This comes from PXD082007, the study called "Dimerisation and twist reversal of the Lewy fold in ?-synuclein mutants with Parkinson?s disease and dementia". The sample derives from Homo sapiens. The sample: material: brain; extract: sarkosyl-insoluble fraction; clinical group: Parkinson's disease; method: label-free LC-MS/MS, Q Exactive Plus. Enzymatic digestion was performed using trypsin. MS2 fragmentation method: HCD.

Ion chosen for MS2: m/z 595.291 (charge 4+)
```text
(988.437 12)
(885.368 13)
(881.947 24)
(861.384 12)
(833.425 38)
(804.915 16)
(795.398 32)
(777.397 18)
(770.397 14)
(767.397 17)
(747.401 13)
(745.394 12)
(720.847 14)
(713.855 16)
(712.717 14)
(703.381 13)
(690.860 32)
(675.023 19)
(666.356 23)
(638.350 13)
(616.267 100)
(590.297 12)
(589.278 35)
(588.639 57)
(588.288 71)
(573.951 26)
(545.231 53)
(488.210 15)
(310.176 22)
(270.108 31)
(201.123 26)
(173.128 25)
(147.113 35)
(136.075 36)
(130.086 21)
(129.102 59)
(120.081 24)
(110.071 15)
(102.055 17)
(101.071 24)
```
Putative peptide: RESDGAPGDLTSLENERQIYK 90%
PTMs: none | Monoisotopic mass: 2377.1510 Da | Share of listed intensity explained: 51% | Bonds covered: 9 of 20 | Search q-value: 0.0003 | Organism: Homo sapiens | Precursor neutral mass: 2377.135 Da | Order not fixed by the main ion series: R1-D4, T11-I19
Labelled peaks: immonium Q 101.07, immonium E 102.06, y1-H2O 129.10, y1-NH3 130.09, immonium Y 136.08, y1 147.11, internal PGD 270.11, y2 310.18, b4 488.21, b5 545.23, b6 616.27, y11^2 690.86, y12^2 747.40, y13^2 804.92, y14^2 833.43, y15^2 881.95, b9 885.37